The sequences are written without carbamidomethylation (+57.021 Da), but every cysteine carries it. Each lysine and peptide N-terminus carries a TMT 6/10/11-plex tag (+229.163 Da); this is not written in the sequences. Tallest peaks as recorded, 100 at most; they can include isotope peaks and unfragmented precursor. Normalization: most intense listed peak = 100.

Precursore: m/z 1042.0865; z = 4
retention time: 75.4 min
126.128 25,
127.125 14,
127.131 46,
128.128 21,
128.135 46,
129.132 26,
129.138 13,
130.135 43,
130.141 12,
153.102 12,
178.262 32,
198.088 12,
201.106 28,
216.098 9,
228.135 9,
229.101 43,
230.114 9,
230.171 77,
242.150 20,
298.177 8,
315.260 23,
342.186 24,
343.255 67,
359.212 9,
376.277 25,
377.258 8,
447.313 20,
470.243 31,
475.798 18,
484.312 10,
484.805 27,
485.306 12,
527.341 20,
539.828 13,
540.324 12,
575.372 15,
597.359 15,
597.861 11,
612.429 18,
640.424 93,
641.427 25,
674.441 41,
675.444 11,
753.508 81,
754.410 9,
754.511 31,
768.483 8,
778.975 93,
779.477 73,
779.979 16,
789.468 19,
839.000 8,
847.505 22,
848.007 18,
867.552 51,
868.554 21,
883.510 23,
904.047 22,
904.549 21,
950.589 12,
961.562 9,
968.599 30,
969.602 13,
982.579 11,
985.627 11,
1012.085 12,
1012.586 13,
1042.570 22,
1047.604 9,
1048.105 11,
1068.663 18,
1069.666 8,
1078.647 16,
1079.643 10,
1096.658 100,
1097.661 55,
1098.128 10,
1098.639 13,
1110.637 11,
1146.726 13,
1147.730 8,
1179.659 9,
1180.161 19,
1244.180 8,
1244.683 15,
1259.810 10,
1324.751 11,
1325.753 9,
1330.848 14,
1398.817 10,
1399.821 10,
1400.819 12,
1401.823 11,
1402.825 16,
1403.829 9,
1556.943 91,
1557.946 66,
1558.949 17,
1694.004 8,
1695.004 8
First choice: IPSLLNTQPMLQLEYTATDLHPEALKDVQAK 99%
Error: +1.3 ppm | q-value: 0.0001 | Neutral mass: 4164.317 Da | Order not shown by the fragments: P2-S3, P9-M10, L11-L13, P22-E23
Fragment matches:
376.277: y1
447.313: y2
575.372: y3
674.441: y4
789.468: y5
1146.726: y6
1259.810: y7
1330.848: y8
1556.943: y10
778.975: y10^2
1694.004: y11
847.505: y11^2
904.047: y12^2
961.562: y13^2
1012.085: y14^2
1047.604: y15^2
1098.128: y16^2
1179.659: y17^2
1244.180: y18^2
343.255: b1
527.341: b3
640.424: b4
753.508: b5
867.552: b6
968.599: b7
1096.658: b8
1324.751: b10
950.589: b7-H2O
1078.647: b8-H2O
315.260: a1
612.429: a4
1068.663: a8
198.088: int. NT-H2O
201.106: int. PM-CO
216.098: int. NT
228.135: int. LN
229.101: int. PM
230.114: int. TQ
242.150: int. LQ
298.177: int. PSL
342.186: int. PML
470.243: int. QPML
768.483: int. PEALK
883.510: int. PEALKD
230.171: whole tag
126.128: tag reporter
127.125: tag reporter
127.131: tag reporter
128.128: tag reporter
128.135: tag reporter
129.132: tag reporter
129.138: tag reporter
130.135: tag reporter
130.141: tag reporter
641.427: b4 M+1
675.444: y4 M+1
754.511: b5 M+1
779.477: y10^2 M+1
779.979: y10^2 M+2
848.007: y11^2 M+1
868.554: b6 M+1
904.549: y12^2 M+1
969.602: b7 M+1
1012.586: y14^2 M+1
1048.105: y15^2 M+1
1069.666: a8 M+1
1079.643: b8-H2O M+1
1097.661: b8 M+1
1098.639: y16^2 M+1
1147.730: y6 M+1
1180.161: y17^2 M+1
1244.683: y18^2 M+1
1325.753: b10 M+1
1557.946: y10 M+1
1558.949: y10 M+2
1695.004: y11 M+1

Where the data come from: Species: Cricetulus griseus. Enzyme used for proteolysis: trypsin. Setup: Orbitrap Fusion Lumos, HCD.